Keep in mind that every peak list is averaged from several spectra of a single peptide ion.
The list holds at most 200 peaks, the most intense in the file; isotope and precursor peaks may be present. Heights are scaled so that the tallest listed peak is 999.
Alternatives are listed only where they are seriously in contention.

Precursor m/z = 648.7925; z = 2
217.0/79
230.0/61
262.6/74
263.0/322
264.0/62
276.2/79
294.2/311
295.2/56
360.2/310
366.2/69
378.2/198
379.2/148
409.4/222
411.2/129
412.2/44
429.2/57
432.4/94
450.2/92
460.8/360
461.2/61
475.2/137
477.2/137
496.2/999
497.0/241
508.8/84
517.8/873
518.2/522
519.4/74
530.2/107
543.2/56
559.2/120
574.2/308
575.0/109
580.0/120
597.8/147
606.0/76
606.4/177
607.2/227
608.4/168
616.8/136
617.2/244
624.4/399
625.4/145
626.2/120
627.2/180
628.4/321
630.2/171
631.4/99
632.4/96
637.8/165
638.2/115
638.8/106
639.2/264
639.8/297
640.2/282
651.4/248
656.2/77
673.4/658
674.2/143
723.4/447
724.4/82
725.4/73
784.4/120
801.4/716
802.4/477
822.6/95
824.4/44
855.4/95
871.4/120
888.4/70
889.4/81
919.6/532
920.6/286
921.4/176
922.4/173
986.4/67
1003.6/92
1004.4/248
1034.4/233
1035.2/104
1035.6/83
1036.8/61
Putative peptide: FDDPVVQSDM(ox)K
Confidence in the match: high
PTMs: oxidation on M10; Order not shown by the fragments: F1-D2, M10-K11
Peak annotations:
263.0  b2
276.2  y2-H2O
294.2  y2
360.2  b3-H2O
378.2  b3
409.4  y3
475.2  b4
496.2  y4
517.8  y9++
574.2  b5
624.4  y5
625.4  y5 isotope
639.8  precursor-H2O++
673.4  b6
723.4  y6
724.4  y6 isotope
784.4  b7-NH3
801.4  b7
802.4  b7 isotope
822.6  y7
871.4  b8-NH3
888.4  b8
919.6  y8
920.6  y8 isotope
986.4  b9-NH3
1003.6  b9
1034.4  y9

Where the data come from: Organism(s): Danio rerio. Fragmentation: CID. Fragments were measured at unit resolution, so match them within 0.5 m/z.